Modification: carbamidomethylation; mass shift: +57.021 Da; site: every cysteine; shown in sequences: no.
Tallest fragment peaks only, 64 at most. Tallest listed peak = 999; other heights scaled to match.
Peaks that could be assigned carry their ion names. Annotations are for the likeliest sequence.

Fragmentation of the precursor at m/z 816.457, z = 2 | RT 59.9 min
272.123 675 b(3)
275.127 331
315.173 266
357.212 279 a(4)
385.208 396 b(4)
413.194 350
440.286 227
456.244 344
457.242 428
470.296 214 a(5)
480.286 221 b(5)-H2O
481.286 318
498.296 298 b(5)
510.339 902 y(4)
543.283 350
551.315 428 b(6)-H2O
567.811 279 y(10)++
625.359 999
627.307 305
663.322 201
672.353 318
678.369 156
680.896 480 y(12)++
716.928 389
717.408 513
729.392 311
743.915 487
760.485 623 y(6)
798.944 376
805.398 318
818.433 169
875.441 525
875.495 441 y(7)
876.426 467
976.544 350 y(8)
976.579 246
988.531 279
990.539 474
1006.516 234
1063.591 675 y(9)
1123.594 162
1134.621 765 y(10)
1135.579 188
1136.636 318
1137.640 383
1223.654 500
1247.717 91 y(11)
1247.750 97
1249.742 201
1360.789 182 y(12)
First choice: EAAIIASTDLHHLIK, 50%; else EAAIIASTDLHHLLK, 50%
The I/L forms fit the peaks equally well.
Precursor neutral mass: 1630.899 Da

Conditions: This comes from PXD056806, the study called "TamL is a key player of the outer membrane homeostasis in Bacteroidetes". Organism(s): Flavobacterium johnsoniae. Sample details: medium: CYE medium. Proteins were cut into peptides with trypsin. MS instrument: timsTOF Pro.